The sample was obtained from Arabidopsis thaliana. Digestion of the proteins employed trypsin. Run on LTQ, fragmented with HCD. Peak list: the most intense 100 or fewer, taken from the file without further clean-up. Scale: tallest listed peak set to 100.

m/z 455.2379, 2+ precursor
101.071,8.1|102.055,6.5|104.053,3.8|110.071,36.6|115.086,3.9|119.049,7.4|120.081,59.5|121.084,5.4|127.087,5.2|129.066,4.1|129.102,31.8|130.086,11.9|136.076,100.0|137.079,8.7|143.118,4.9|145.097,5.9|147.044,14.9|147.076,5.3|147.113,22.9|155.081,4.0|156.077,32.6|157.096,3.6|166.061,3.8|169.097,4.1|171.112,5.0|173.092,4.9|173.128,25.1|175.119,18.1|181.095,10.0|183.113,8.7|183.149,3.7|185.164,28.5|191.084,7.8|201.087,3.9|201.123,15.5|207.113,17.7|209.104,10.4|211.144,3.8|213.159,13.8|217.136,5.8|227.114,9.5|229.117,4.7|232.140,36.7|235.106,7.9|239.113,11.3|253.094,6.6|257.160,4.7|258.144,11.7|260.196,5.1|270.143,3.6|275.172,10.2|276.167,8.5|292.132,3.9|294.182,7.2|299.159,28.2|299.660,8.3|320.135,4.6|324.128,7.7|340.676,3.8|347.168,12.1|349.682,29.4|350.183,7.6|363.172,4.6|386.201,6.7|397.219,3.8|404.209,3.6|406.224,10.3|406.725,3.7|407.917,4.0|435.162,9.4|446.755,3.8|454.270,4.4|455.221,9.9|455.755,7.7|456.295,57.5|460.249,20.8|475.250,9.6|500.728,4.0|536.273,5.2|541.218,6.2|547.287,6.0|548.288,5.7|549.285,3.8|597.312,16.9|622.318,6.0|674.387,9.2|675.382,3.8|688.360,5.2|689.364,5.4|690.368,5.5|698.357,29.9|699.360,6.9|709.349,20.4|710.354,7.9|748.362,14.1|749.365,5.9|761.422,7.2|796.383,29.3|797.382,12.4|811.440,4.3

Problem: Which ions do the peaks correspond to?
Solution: imm F 120.08, y1-H2O 129.10, y7 796.38, a2 173.13, y1 147.11, y6 709.35, b2 201.12, y7 isotope 797.38, y1-NH3 130.09, y2-NH3 258.14, y2 275.17, y4 475.25, b2-H2O 183.11, imm Q 101.07, y6 isotope 710.35, y3-H2O 386.20, imm E 102.06, y5 622.32, imm F isotope 121.08, y2-H2O 257.16, b3-H2O 270.14, y3 404.21

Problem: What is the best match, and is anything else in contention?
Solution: ISSFAEQK (near certain)

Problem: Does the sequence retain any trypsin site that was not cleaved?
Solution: Zero.

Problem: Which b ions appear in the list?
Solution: b2.